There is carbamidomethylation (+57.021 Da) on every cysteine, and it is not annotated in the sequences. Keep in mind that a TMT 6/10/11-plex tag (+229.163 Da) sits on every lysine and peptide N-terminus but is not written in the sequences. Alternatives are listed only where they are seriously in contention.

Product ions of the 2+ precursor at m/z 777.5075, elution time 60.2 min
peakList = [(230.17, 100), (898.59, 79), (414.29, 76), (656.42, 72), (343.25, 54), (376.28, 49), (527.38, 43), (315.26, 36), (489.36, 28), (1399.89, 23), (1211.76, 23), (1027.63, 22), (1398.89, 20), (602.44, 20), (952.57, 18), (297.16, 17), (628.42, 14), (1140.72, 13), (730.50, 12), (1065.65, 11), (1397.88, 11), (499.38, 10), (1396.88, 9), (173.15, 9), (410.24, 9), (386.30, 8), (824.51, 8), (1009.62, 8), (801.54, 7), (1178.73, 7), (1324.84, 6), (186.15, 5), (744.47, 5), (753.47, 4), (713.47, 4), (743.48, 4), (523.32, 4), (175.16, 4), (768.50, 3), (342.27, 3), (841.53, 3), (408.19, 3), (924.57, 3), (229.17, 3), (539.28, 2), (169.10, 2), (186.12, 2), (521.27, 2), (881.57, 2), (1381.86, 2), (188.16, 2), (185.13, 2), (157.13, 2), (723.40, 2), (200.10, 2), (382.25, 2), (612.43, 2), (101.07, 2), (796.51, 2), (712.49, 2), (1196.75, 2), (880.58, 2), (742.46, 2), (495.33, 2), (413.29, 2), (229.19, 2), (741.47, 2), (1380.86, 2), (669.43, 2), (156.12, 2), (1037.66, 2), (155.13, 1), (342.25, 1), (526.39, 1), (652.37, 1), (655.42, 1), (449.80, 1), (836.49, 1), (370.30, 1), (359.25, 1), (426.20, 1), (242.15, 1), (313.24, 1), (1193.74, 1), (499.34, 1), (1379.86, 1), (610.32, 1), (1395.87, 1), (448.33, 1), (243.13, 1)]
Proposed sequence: IAIEPAQLLK
P(correct): 99%
Mods: only the fixed ones
Molecular formula: C67[13C]8H130N14[15N]2O18
Mass error: +3.0 ppm
Share of listed intensity explained: 83%
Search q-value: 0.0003
Stretches of unproven order: none
Interpreted peaks: 230.17 -> tag ion; 898.59 -> y6; 414.29 -> b2; 656.42 -> b4; 343.25 -> b1; 376.28 -> y1; 527.38 -> b3; 315.26 -> a1; 489.36 -> y2; 1211.76 -> y9; 1027.63 -> y7; 602.44 -> y3; 952.57 -> b7; 297.16 -> internal PAQ; 628.42 -> a4; 1140.72 -> y8; 730.50 -> y4; 1065.65 -> b8; 499.38 -> a3; 410.24 -> internal PAQL; 386.30 -> a2; 824.51 -> b6; 1009.62 -> y7-H2O; 801.54 -> y5; 1178.73 -> b9; 753.47 -> b5; 713.47 -> y4-NH3; 523.32 -> internal PAQLL; 768.50 -> p-H2O 2+; 924.57 -> a7; 169.10 -> internal PA; 881.57 -> y6-NH3; 185.13 -> internal AI; 157.13 -> internal AI-CO; 200.10 -> internal AQ; 101.07 -> imm(Q); 796.51 -> a6; 712.49 -> y4-H2O; 1037.66 -> a8; 449.80 -> y6 2+; 359.25 -> y1-NH3; 426.20 -> internal EPAQ; 242.15 -> internal QL; 1193.74 -> y9-H2O; 243.13 -> internal IE

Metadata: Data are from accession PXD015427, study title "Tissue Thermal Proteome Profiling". The sample is from Rattus norvegicus. Proteins were proteolysed with trypsin. For these measurements the instrument was Q Exactive and fragmentation was done by HCD.